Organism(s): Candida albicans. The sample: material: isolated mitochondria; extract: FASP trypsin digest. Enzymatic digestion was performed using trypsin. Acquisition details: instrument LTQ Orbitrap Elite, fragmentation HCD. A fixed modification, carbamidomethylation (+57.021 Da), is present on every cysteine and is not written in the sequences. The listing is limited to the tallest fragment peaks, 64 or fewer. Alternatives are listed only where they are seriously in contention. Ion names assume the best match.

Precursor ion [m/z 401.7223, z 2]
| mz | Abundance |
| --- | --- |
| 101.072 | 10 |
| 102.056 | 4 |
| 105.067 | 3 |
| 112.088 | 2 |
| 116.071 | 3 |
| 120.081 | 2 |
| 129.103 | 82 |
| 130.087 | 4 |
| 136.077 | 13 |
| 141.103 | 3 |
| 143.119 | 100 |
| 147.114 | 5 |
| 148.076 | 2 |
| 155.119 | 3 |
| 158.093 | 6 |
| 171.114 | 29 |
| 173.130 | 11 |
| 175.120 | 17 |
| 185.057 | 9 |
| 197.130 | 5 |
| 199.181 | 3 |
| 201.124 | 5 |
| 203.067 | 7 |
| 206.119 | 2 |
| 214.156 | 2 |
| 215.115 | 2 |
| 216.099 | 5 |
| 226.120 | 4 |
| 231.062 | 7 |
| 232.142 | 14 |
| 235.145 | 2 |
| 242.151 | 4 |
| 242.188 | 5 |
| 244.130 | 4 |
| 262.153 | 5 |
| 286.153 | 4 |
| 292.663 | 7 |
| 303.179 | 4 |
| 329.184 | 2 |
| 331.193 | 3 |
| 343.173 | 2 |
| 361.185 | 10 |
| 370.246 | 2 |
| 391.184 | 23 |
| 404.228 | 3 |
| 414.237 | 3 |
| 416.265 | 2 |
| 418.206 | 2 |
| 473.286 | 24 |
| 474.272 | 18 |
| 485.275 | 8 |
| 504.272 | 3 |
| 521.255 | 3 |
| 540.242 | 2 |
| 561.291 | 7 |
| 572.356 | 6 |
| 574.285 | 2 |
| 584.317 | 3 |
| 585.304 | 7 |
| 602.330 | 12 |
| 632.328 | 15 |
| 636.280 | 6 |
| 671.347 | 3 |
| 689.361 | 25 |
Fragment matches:
143.12  a2
171.11  b2
391.18  y3
632.33  y6
561.29  y5
242.15  b3
102.06  imm(E)
414.24  GIKD internal
504.27  y4
214.16  a3
370.25  AGIK internal
Candidate sequences:
1) AVAGIKDE: 0.70
Neutral mass: 801.430 Da